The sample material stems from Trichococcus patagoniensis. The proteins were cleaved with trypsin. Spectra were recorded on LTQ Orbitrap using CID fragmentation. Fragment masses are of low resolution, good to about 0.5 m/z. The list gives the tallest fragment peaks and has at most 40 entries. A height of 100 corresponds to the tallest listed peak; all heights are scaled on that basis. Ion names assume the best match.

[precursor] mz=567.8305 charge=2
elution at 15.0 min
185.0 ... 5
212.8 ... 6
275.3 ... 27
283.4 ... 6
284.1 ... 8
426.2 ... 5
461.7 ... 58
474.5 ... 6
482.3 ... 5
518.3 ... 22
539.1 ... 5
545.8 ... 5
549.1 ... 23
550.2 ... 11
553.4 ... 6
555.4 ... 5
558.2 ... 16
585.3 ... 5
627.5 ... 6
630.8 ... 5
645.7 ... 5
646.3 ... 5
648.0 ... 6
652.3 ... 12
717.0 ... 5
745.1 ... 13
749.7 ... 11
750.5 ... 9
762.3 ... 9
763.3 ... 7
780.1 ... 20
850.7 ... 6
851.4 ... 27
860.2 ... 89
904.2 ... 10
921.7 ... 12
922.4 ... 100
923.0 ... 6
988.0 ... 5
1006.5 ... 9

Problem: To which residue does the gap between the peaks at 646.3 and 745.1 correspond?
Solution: The gap equals 98.8 and corresponds to valine (V), which has a residue mass of 99.1.

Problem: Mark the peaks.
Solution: 275.3 = y2 +KK; 652.3 = y5 +YVD; 780.1 = y6 +Q; 851.4 = y7 +A; 426.2 = y7^2; 922.4 = y8 +A; 461.7 = y8^2; 518.3 = y9^2 +I; 284.1 = b3 +VIA; 646.3 = b6 +AQY; 745.1 = b7 +V; 860.2 = b8 +D; 762.3 = y6-H2O; 904.2 = y8-H2O; 185.0 = a2

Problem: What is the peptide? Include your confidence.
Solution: VIAAQYVDKK
Match probability: 99%